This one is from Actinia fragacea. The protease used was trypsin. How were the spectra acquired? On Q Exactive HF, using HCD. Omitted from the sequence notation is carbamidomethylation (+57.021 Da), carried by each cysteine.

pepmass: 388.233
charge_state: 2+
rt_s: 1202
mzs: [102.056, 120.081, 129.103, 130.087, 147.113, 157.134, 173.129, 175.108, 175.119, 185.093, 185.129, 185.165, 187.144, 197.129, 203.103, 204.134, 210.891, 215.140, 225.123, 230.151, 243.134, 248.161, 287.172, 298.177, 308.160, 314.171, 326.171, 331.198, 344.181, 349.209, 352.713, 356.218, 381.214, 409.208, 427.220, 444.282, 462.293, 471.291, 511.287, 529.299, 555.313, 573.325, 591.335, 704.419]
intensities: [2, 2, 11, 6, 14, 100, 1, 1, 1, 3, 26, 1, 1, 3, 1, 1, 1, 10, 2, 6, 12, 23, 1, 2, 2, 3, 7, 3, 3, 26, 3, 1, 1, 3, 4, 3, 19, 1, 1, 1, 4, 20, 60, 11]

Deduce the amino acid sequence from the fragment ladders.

Precursor: m/z 388.233; charge: 2+; neutral mass: 774.451 Da.

y-ion ladder, read starting at the C-terminus, from H2O plus a proton (19.018):
y1 147.113: +128.095 = K
y2 248.161: +101.048 = T
y3 349.209: +101.048 = T
y4 462.293: +113.084 = L/I
y5 591.335: +129.042 = E
y6 704.419: +113.084 = L/I
From the last y ion up to MH+: 71.04 = A

b ions, from the N-terminus, starting at a proton (1.007):
b2 185.129: +184.122 = possibly A + L/I (order not shown)
b3 314.171: +129.042 = E

Peptide match ALELTTK; calc. mass 774.449 Da. Note that the steps do not separate L from I.

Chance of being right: 0.99
Peak identities: 102.056 imm E, 129.103 y1-H2O, 130.087 y1-NH3, 147.113 y1, 157.134 a2, 175.108 int(TT-CO), 185.093 int(TT-H2O), 185.129 b2, 187.144 int(LT-CO), 197.129 int(LT-H2O), 203.103 int(TT), 215.140 int(LT), 225.123 int(LE-H2O), 230.151 y2-H2O, 243.134 int(LE), 248.161 y2, 314.171 b3, 326.171 int(ELT-H2O), 331.198 y3-H2O, 344.181 int(ELT), 349.209 y3, 352.713 y6++, 356.218 int(LEL), 444.282 y4-H2O, 462.293 y4, 573.325 y5-H2O, 591.335 y5, 704.419 y6